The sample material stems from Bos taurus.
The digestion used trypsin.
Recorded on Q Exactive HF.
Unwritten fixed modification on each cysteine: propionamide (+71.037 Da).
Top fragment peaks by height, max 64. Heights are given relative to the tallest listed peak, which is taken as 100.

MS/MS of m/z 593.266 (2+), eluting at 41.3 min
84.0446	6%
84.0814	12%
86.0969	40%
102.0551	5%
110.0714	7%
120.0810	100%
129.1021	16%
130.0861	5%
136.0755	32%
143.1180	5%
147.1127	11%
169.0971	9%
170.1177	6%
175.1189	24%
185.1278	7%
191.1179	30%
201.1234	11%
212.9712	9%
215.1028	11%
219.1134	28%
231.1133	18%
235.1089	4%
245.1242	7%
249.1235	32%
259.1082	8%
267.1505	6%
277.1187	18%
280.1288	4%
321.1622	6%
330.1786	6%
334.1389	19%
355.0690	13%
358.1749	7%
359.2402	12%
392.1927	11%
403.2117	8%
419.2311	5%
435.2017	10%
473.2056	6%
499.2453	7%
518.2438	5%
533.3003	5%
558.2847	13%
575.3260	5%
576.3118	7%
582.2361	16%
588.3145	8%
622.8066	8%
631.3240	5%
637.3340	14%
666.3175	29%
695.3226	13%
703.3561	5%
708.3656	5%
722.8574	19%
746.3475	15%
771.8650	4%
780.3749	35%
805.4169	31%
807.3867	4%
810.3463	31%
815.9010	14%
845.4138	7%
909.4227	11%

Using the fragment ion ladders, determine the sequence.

Neutral precursor mass: 1184.517 Da, from m/z 593.266 at charge 2+.

The y series is read from the C-terminus and starts from water plus a proton (19.018):
y1 147.1127: +128.0949 = K
y2 321.1622: +174.0495 = C(+71.04)
y3 435.2017: +114.0395 = N
y4 582.2361: +147.0344 = M(+15.99)
y5 695.3226: +113.0865 = L/I
y6 810.3463: +115.0237 = D
y7 909.4227: +99.0764 = V
Beyond the last y ion, up to the whole peptide (MH+): 276.10 = maybe E + F; order not shown

So far the sequence reads <gap 276.10>VDLM(ox)NCK, with masses in place of the unread parts. Each L may be isoleucine.

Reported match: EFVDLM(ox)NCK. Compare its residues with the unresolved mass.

EF weighs 276.111, for the gap of 276.10.
Whole peptide: calculated 1184.521 Da, measured 1184.517.

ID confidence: firm, 99%
Matched peaks: immonium F = 120.0810, immonium L/I = 86.0969, a2+ = 249.1235, y6+ = 810.3463, b2+ = 277.1187, y1-H2O+ = 129.1021, y4+ = 582.2361, y6-CH4SO+ = 746.3475, y5+ = 695.3226, immonium K-NH3 = 84.0814, y7+ = 909.4227, y1+ = 147.1127, y3+ = 435.2017, b2-H2O+ = 259.1082, y7-CH4SO+ = 845.4138, b3-H2O+ = 358.1749, b4-H2O+ = 473.2056, y2+ = 321.1622, immonium E-H2O = 84.0446, a1+ = 102.0551, y5-CH4SO+ = 631.3240, y1-NH3+ = 130.0861